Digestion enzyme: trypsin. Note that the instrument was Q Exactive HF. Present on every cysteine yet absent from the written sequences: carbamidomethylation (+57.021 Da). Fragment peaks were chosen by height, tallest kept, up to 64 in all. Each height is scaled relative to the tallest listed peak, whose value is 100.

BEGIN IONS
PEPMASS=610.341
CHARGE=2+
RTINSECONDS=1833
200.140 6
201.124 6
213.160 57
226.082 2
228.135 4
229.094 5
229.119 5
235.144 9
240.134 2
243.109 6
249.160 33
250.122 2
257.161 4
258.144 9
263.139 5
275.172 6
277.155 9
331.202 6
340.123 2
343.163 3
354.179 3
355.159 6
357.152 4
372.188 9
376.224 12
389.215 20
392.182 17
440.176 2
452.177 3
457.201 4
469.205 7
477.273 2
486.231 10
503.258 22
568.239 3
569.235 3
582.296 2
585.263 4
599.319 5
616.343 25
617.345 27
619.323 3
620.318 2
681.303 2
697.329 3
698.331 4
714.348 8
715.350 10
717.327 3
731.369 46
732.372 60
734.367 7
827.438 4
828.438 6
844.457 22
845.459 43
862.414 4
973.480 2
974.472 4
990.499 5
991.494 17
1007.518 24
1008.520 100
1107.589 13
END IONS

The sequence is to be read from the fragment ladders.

The precursor's neutral mass is 1218.667 Da, given m/z 610.341 and charge 2+.

In the y series, reading runs from the C-terminus and begins at water plus a proton (19.018):
y2 275.172: +256.154 = a gap (could be K + Q, in either order)
y3 389.215: +114.043 = N
y4 503.258: +114.043 = N
y5 616.343: +113.085 = L/I
y6 731.369: +115.026 = D
y7 844.457: +113.088 = L/I
y8 1007.518: +163.061 = Y
From: last y ion; to: whole peptide (MH+); difference: 212.16 = a gap (could be L/I + V, in either order)

b-ion series, N-terminus onward, starting at 1.007 (a proton):
b2 213.160: +212.153 = a gap (could be L/I + V, in either order)
b3 376.224: +163.064 = Y

So far the sequence reads <gap 212.153>YLDLNN<gap 256.154>, with masses in place of the unread parts. I and L are not distinguished.

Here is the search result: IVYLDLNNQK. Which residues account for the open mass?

212.153: IV, 212.152 by calculation
256.154: QK, 256.154 by calculation
Whole peptide: calculated 1218.661 Da, measured 1218.667.

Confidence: 0.99
Fragment annotation: y2 (275.172) | y3 (389.215) | y4 (503.258) | y5 (616.343) | y6 (731.369) | y7 (844.457) | y8 (1007.518) | b2 (213.160) | b3 (376.224) | y2-H2O (257.161) | y2-NH3 (258.144) | y3-NH3 (372.188) | y4-NH3 (486.231) | y5-NH3 (599.319) | y6-NH3 (714.348) | y8-NH3 (990.499) | DLN internal (343.163) | NNQ internal (357.152) | YLD internal (392.182)